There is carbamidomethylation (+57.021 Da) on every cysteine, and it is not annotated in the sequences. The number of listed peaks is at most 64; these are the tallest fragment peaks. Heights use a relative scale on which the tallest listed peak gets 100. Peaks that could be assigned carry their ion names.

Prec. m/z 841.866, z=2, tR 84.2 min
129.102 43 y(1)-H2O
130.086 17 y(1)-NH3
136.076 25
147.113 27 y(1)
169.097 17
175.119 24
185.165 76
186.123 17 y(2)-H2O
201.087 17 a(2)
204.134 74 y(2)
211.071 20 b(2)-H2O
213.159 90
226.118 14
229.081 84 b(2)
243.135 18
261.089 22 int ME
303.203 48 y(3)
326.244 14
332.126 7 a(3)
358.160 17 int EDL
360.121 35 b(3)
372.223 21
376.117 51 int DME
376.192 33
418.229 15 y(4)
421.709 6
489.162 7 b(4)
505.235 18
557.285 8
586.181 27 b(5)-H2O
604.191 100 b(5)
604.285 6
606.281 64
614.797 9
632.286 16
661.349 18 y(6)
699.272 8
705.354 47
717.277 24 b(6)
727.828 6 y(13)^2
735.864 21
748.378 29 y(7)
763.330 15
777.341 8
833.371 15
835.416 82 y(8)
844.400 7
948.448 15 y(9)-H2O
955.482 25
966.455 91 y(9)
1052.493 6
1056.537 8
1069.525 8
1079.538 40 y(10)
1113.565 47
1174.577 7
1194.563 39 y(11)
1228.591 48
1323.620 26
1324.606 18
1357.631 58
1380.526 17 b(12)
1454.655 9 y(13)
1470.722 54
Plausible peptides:
1. [+42.0106]-ADMEDLMSSKDDVGK - 0.85
PTMs: acetylation on the N-terminus | Chemical formula: C67H111N17O29S2 | Monoisotopic mass: 1681.7175 Da | Share of listed intensity explained: 53% | Cleavages seen: 12 of 14 | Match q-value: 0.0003 | Source protein: Myosin-10 (Myh10, Q61879) | Residues: 1511-1525 | Order not fixed by the main ion series: A1-D2, K10-D11

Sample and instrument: Source species: Mus musculus. Sample conditions: material: whole brain lysate immunoprecipitate; treatment: anti-Gαo IP, GTPγS; dose: 100 µM nucleotide; extract: gel plug in-gel tryptic digest. Peptides were generated by digestion with trypsin. Run on Q Exactive Plus, fragmented with HCD.